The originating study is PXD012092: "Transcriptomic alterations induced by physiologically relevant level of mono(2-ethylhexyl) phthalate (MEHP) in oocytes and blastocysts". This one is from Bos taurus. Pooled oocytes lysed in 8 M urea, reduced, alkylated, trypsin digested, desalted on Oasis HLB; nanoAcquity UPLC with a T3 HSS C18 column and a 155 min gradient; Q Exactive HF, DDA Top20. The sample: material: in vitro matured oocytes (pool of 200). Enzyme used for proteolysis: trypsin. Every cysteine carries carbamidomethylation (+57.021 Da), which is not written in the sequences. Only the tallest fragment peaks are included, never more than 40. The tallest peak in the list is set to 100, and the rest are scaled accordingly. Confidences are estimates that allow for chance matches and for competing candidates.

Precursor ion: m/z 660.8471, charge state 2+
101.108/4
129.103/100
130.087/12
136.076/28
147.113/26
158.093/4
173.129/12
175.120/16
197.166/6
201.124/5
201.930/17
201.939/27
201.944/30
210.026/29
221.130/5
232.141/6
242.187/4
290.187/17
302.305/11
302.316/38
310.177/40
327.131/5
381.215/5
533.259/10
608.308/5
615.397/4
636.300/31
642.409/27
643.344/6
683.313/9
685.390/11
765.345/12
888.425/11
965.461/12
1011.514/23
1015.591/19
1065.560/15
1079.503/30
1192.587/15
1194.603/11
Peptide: KLNSIEPNDYK [very high, 99%]
Modifications: none
Theoretical neutral mass: 1319.6721 Da
Mass error: +5.7 ppm
Species: Bos taurus
Order taken from the database: S4-I5, P7-D9
Labelled peaks:
101.108/4 "a1"
129.103/100 "y1-H2O"
130.087/12 "y1-NH3"
136.076/28 "immonium Y"
147.113/26 "y1"
158.093/4 "?"
173.129/12 "?"
175.120/16 "?"
197.166/6 "?"
201.124/5 "?"
201.930/17 "?"
201.939/27 "?"
201.944/30 "?"
210.026/29 "?"
221.130/5 "?"
232.141/6 "?"
242.187/4 "b2"
290.187/17 "?"
302.305/11 "?"
302.316/38 "?"
310.177/40 "y2"
327.131/5 "int PND"
381.215/5 "?"
533.259/10 "?"
608.308/5 "?"
615.397/4 "?"
636.300/31 "y5"
642.409/27 "?"
643.344/6 "?"
683.313/9 "?"
685.390/11 "b6"
765.345/12 "y6"
888.425/11 "?"
965.461/12 "y8"
1011.514/23 "b9"
1015.591/19 "?"
1065.560/15 "?"
1079.503/30 "y9"
1192.587/15 "y10"
1194.603/11 "?"